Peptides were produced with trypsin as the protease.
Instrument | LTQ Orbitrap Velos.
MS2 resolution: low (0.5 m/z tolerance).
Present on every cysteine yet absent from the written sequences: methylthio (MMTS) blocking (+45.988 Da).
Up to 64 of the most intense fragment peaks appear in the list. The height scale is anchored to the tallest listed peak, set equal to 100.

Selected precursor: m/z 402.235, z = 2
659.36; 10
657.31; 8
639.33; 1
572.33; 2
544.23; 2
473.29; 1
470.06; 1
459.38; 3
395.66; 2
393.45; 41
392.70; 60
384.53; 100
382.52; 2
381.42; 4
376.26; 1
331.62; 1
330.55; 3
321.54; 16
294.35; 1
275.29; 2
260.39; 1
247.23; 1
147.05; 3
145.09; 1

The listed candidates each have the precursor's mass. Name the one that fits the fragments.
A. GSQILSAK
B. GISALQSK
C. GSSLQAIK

C
Matches among the b and y ions: 5 for A, 2 for B and 11 for C.

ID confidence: 99%
Fragment ions:
145.09,b2+
147.05,y1+
321.54,y6-H2O++
330.55,y6++
459.38,y4+
544.23,b6+
572.33,y5+
639.33,b7-H2O+
657.31,b7+
659.36,y6+